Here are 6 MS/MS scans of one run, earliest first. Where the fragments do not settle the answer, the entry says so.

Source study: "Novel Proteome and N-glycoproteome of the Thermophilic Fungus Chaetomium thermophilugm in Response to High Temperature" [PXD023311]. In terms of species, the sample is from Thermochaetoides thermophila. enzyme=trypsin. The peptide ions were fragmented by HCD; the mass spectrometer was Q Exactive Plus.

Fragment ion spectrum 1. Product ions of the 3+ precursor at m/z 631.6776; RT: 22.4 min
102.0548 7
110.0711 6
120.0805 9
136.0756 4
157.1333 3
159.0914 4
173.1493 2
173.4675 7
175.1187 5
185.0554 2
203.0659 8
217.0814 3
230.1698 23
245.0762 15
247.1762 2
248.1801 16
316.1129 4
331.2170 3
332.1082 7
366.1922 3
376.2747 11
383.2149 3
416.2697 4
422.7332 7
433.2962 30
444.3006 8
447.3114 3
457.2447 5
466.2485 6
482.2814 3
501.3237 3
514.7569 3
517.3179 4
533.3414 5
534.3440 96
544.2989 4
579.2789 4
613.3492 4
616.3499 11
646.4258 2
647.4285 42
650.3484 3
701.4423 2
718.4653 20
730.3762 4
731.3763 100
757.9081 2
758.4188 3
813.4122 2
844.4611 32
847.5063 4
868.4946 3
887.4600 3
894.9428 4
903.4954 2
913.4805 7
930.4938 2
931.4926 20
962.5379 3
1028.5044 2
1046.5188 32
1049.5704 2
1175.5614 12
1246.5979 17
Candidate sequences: no reliable match

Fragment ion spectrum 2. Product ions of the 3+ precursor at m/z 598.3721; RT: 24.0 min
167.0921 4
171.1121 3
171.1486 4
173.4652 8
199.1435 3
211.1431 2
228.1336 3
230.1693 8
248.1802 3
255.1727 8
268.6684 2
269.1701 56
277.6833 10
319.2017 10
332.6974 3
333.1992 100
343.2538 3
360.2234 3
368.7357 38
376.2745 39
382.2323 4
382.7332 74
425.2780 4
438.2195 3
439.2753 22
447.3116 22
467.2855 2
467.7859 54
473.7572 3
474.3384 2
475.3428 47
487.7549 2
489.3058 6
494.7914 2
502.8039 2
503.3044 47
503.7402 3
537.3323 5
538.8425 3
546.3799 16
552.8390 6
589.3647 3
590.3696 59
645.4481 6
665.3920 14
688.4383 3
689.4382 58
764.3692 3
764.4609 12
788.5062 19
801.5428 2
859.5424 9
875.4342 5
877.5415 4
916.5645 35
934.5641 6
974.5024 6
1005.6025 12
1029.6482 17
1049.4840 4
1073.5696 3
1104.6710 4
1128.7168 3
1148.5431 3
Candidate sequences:
- (+229.16)-IH(+57.02)QVIGAVVDVK(+229.16) | high, 90%
Explained peaks:
376.2745: y1+
475.3428: y2+
590.3696: y3+
689.4382: y4+
788.5062: y5+
859.5424: y6+
916.5645: y7+
1029.6482: y8+
1128.7168: y9+
343.2538: b1+
537.3323: b2+
269.1701: b2++
665.3920: b3+
333.1992: b3++
764.4609: b4+
382.7332: b4++
877.5415: b5+
439.2753: b5++
934.5641: b6+
467.7859: b6++
1005.6025: b7+
503.3044: b7++
1104.6710: b8+
552.8390: b8++
494.7914: b7-NH3++
171.1121: IG internal
171.1486: VV-CO internal
199.1435: VV internal
228.1336: QV internal
230.1693: intact tag

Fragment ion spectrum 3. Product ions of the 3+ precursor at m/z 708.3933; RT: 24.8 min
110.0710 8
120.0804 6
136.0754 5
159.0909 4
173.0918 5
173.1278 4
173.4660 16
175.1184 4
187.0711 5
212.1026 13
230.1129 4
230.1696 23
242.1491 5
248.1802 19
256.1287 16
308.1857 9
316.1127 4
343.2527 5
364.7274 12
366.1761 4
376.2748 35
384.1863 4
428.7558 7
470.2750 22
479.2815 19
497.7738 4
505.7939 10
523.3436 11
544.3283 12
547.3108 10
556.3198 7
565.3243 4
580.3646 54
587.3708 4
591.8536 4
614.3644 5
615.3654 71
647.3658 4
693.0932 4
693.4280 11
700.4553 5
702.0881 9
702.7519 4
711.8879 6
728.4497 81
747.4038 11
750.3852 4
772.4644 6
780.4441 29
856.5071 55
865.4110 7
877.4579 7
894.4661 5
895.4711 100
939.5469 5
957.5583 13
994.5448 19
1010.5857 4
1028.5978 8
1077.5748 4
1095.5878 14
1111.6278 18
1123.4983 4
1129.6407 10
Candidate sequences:
- (+229.16)-INSAIQTATVN(+0.98)AEGFK(+229.16) | very high, 99%
Explained peaks:
376.2748: y1+
523.3436: y2+
580.3646: y3+
780.4441: y5+
895.4711: y6+
994.5448: y7+
497.7738: y7++
1095.5878: y8+
343.2527: b1+
544.3283: b3+
615.3654: b4+
728.4497: b5+
856.5071: b6+
957.5583: b7+
1028.5978: b8+
1129.6407: b9+
877.4579: y6-H2O+
1077.5748: y8-H2O+
939.5469: b7-H2O+
1010.5857: b8-H2O+
1111.6278: b9-H2O+
587.3708: a4+
700.4553: a5+
173.0918: TA internal
187.0711: N(+0.98)A internal
212.1026: QT-H2O internal
230.1129: QT internal
242.1491: IQ internal
316.1127: N(+0.98)AE internal
120.0804: imm. F
230.1696: intact tag

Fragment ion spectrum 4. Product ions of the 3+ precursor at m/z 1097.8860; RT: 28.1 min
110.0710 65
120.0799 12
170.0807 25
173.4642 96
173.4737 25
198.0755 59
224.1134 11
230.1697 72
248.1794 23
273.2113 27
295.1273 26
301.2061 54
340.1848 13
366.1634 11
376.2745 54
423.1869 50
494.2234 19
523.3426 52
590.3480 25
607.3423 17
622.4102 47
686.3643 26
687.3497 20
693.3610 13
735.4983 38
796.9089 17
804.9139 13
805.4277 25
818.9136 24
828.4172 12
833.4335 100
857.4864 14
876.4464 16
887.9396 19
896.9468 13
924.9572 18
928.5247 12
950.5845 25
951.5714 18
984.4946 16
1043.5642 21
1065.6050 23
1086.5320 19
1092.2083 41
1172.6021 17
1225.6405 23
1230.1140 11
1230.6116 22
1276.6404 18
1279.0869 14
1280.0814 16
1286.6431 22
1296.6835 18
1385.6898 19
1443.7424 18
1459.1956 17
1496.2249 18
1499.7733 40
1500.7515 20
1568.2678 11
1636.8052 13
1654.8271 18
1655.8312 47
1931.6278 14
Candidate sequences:
- (+229.16)-APSSNFPIENVNHPDFAC(+57.02)NTN(+0.98)IVFK(+229.16) | low, 50%
- (+229.16)-APSSNFPIENVNHPDFAC(+57.02)N(+0.98)TNIVFK(+229.16) | low, 45%
Too few site-determining ions to place the modification firmly.
Explained peaks (best match):
376.2745: y1+
523.3426: y2+
622.4102: y3+
735.4983: y4+
951.5714: y6+
1065.6050: y7+
1225.6405: y8+
1296.6835: y9+
1443.7424: y10+
1655.8312: y12+
828.4172: y12++
896.9468: y13++
1230.1140: y19++
1496.2249: y24++
301.2061: b1+
686.3643: b5+
833.4335: b6+
1043.5642: b8+
1172.6021: b9+
1286.6431: b10+
1499.7733: b12+
1636.8052: b13+
818.9136: b13++
924.9572: b15++
1279.0869: b21++
887.9396: y13-H2O++
273.2113: a1+
1092.2083: precursor-NH3+++
340.1848: PIE internal
110.0710: imm. H
120.0799: imm. F
230.1697: intact tag
1230.6116: y19++ 13C

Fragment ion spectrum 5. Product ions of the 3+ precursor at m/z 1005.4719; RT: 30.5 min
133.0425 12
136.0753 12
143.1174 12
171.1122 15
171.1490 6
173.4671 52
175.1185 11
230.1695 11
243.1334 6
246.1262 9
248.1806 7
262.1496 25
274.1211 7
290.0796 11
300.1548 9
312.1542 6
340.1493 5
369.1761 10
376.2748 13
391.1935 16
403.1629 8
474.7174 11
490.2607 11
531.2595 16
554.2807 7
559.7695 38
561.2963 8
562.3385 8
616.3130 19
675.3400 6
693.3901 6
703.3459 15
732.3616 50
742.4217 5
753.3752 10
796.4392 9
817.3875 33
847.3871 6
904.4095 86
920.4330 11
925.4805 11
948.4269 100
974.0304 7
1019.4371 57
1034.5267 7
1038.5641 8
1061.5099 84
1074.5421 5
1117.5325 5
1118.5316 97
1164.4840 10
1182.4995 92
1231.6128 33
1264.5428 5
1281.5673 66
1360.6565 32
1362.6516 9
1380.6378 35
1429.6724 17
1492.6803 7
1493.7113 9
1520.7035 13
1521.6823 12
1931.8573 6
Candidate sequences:
- (+229.16)-TGEGEGGMIGIEC(+57.02)IVVYDGDGNAVESR selected as M+1 | very high, 99%
Explained peaks:
175.1185: y1+
262.1496: y2+
391.1935: y3+
490.2607: y4+
561.2963: y5+
675.3400: y6+
732.3616: y7+
847.3871: y8+
904.4095: y9+
1019.4371: y10+
1182.4995: y11+
1281.5673: y12+
1380.6378: y13+
1493.7113: y14+
703.3459: b5+
817.3875: b7+
948.4269: b8+
1061.5099: b9+
1118.5316: b10+
1231.6128: b11+
1360.6565: b12+
1164.4840: y11-H2O+
1264.5428: y12-NH3+
920.4330: a8+
143.1174: IG-CO internal
171.1122: IG internal
243.1334: IE internal
246.1262: C(+57.02)I-CO internal
274.1211: C(+57.02)I internal
290.0796: EC(+57.02) internal
300.1548: GIE internal
403.1629: IEC(+57.02) internal
133.0425: imm. C(cam)
136.0753: imm. Y
230.1695: intact tag

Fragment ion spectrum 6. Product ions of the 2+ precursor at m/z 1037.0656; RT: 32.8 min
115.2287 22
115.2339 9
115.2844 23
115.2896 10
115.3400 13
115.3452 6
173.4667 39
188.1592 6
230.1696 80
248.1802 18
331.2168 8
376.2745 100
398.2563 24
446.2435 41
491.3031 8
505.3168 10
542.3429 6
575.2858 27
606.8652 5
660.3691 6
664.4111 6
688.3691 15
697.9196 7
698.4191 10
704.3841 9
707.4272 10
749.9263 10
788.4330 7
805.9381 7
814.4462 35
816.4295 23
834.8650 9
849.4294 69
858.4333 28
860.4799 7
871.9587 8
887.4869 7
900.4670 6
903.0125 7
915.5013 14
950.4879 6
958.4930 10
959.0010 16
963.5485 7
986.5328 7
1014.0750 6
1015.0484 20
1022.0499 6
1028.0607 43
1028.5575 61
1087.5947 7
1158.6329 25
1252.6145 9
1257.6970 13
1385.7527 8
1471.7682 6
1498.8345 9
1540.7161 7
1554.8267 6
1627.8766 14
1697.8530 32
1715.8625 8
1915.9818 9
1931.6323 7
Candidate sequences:
- (+229.16)-TDELQVASLNLFDK(+229.16) plus a sodium ion in place of a proton (+21.982 Da), site not determined | high, 90%
Explained peaks:
376.2745: y1+
887.4869: y5+
1087.5947: y7+
1158.6329: y8+
1257.6970: y9+
1385.7527: y10+
1498.8345: y11+
749.9263: y11++
1627.8766: y12+
814.4462: y12++
871.9587: y13++
331.2168: b1+
446.2435: b2+
575.2858: b3+
688.3691: b4+
816.4295: b5+
915.5013: b6+
986.5328: b7+
1697.8530: b13+
805.9381: y12-NH3++
788.4330: a5+
1028.0607: precursor-H2O++
1028.5575: precursor-NH3++
230.1696: intact tag